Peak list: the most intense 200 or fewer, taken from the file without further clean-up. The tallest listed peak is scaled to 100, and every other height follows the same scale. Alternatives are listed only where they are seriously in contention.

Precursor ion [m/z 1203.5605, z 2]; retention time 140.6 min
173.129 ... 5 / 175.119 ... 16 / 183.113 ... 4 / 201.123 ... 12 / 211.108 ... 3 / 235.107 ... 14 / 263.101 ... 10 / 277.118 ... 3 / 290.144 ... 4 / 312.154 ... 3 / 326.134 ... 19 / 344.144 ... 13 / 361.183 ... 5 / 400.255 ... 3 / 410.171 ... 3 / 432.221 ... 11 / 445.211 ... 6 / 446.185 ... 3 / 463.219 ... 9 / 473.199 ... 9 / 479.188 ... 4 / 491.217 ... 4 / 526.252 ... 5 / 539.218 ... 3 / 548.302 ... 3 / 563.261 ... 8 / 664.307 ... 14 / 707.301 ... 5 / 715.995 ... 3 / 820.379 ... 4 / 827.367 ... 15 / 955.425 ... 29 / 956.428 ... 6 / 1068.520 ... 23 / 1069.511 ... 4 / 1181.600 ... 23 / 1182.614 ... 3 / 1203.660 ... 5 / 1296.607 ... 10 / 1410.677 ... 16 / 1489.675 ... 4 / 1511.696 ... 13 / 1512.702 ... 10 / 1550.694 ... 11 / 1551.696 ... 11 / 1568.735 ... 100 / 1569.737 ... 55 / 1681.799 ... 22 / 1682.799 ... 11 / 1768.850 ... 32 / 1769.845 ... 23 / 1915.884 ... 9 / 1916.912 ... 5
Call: EVDFFSIGTNDLIQYTMAADR, 0.90
Modified residues: none
Formula: C106H160N26O36S
Calculated mass: 2405.1209 Da
Matched intensity: 90%
Backbone bonds with an ion: 18 of 20
Protein: Phosphoenolpyruvate-protein phosphotransferase (ptsI, P45595)
Protein's organism: Streptococcus mutans
Precursor neutral mass: 2405.106 Da
Order taken from the database: E1-D3
Ions assigned: 175.12 [y1]; 201.12 [a2]; 211.11 [b2-H2O]; 235.11 [internal FS]; 263.10 [internal DF]; 290.14 [y2]; 326.13 [b3-H2O]; 344.14 [b3]; 361.18 [y3]; 410.17 [internal DFF]; 432.22 [y4]; 463.22 [a4]; 473.20 [b4-H2O]; 491.22 [b4]; 563.26 [y5]; 664.31 [y6]; 707.30 [b6-H2O]; 820.38 [b7-H2O]; 827.37 [y7]; 955.43 [y8]; 956.43 [y8+i]; 1068.52 [y9]; 1181.60 [y10]; 1182.61 [y10+i]; 1296.61 [y11]; 1410.68 [y12]; 1511.70 [y13]; 1512.70 [y13+i]; 1550.69 [y14-H2O]; 1551.70 [y14-H2O+i]; 1568.74 [y14]; 1569.74 [y14+i]; 1681.80 [y15]; 1682.80 [y15+i]; 1768.85 [y16]; 1769.85 [y16+i]; 1915.88 [y17]

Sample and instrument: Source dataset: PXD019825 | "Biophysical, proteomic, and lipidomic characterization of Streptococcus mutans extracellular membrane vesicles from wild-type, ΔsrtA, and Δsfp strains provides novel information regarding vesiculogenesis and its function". The sample is from Streptococcus mutans serotype C. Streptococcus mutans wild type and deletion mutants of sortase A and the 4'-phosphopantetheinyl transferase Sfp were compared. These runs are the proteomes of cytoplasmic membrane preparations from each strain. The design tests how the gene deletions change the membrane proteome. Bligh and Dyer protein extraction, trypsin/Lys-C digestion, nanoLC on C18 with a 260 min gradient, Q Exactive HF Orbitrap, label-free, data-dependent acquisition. Sample conditions: material: cytoplasmic membrane; medium: Terleckyj defined medium; genotype: sfp deletion. Protease: trypsin. For these measurements the instrument was Q Exactive HF.